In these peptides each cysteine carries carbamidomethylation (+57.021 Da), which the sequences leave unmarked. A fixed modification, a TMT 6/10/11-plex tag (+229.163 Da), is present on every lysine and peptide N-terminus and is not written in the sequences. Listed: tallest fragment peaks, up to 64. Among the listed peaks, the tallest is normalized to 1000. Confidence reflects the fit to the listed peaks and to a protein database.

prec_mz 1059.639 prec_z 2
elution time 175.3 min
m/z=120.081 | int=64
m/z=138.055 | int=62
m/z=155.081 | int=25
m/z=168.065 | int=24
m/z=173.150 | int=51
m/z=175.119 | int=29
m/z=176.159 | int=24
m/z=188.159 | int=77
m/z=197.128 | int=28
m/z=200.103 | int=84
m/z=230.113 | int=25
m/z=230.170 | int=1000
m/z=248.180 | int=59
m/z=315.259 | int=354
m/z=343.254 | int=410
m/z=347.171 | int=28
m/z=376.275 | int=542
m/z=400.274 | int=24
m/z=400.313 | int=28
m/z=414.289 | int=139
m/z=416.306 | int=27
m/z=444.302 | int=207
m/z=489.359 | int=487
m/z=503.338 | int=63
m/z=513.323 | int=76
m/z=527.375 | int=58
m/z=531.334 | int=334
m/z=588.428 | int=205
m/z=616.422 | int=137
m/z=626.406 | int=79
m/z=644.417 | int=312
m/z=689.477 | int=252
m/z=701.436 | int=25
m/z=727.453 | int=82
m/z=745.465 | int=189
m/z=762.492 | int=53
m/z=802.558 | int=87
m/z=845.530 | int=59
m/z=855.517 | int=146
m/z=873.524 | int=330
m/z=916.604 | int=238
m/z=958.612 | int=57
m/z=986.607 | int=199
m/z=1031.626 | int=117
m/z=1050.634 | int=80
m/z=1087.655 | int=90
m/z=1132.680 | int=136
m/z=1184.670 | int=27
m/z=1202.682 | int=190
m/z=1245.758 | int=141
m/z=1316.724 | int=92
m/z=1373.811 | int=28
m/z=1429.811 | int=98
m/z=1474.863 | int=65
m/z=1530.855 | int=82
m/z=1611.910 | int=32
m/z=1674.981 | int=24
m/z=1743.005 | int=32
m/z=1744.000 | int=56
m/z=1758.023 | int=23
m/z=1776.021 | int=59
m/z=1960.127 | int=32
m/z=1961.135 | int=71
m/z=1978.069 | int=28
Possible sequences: {"ITSLTQLTDNLTVLK": "confident, 99%"}
PTMs: only the fixed ones
Formula: C89[13C]8H170N20[15N]2O29
Intensity explained: 88%
Cleavages seen: 14 of 14
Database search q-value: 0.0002
Protein match: E3 ubiquitin-protein ligase TRIM32 (TRIM32, Q13049)
Protein positions: 70-84
Precursor neutral mass: 2117.263 Da
Explained peaks:
* 376.275 = y1
* 489.359 = y2
* 588.428 = y3
* 689.477 = y4
* 802.558 = y5
* 916.604 = y6
* 1031.626 = y7
* 1132.680 = y8
* 1245.758 = y9
* 1373.811 = y10
* 1474.863 = y11
* 1674.981 = y13
* 1776.021 = y14
* 343.254 = b1
* 444.302 = b2
* 531.334 = b3
* 644.417 = b4
* 745.465 = b5
* 873.524 = b6
* 986.607 = b7
* 1087.655 = b8
* 1202.682 = b9
* 1316.724 = b10
* 1429.811 = b11
* 1530.855 = b12
* 1743.005 = b14
* 1758.023 = y14-H2O
* 513.323 = b3-H2O
* 626.406 = b4-H2O
* 727.453 = b5-H2O
* 855.517 = b6-H2O
* 1184.670 = b9-H2O
* 1611.910 = b13-H2O
* 315.259 = a1
* 416.306 = a2
* 503.338 = a3
* 616.422 = a4
* 845.530 = a6
* 958.612 = a7
* 1050.634 = prec-H2O^2
* 230.113 = internal TQ
* 230.170 = whole tag
* 1744.000 = b14 isotope

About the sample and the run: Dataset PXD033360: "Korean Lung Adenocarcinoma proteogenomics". The sample derives from Homo sapiens. Conditions of this sample: material: lung tissue; clinical group: never-smoker lung adenocarcinoma without EGFR or ALK alteration; extract: tryptic peptides, high-pH reversed-phase fraction, global proteome; fraction: 24. The proteins had been digested by trypsin. Mass spectrometer: Q Exactive. Fragmentation method: HCD.